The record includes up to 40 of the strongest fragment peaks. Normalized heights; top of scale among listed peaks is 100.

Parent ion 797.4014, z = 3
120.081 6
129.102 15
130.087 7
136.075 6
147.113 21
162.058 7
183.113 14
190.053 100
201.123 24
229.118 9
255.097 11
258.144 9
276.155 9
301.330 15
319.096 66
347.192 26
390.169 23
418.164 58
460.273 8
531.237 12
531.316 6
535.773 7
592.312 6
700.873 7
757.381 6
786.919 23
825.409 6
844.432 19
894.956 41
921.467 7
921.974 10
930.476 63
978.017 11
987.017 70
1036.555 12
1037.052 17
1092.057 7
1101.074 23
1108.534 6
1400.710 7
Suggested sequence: (+42.01)-M(+15.99)EVLATDTASQQERLQAIAEK
Conf.: 99%
Precursor mass error: +1.2 ppm
Cleavages seen: 13 of 20
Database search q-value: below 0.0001
Protein: Paralemmin-1 (Palm, Q9Z0P4)
Residues: 1-21
Organism: Mus musculus
Residues the ladder does not order: T8-A9, S10-Q16
Annotation: 129.102 = y_1-H2O, 130.087 = y_1-NH3, 147.113 = y_1, 162.058 = a_1, 190.053 = b_1, 201.123 = int. EV-CO, 229.118 = int. EV, 255.097 = b_2-CH4SO, 258.144 = y_2-H2O, 276.155 = y_2, 319.096 = b_2, 347.192 = y_3, 390.169 = a_3, 418.164 = b_3, 460.273 = y_4, 531.316 = y_5, 700.873 = y_12++, 786.919 = y_14++, 844.432 = y_15++, 894.956 = y_16++, 921.467 = y_17-H2O++, 921.974 = y_17-H2O++ 13C, 930.476 = y_17++, 978.017 = y_18-H2O++, 987.017 = y_18++, 1036.555 = y_19++, 1037.052 = y_19++ 13C, 1092.057 = y_20-H2O++, 1101.074 = y_20++

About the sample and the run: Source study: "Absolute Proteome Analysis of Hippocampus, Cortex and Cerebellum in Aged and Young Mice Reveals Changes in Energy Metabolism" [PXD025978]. The sample under study is from Mus musculus. Recorded for this sample: strain: C57BL/10J; extract: SDS lysate, MED FASP LysC and trypsin digest. Digestion enzyme: trypsin. Fragmentation: HCD; instrument: Q Exactive HF.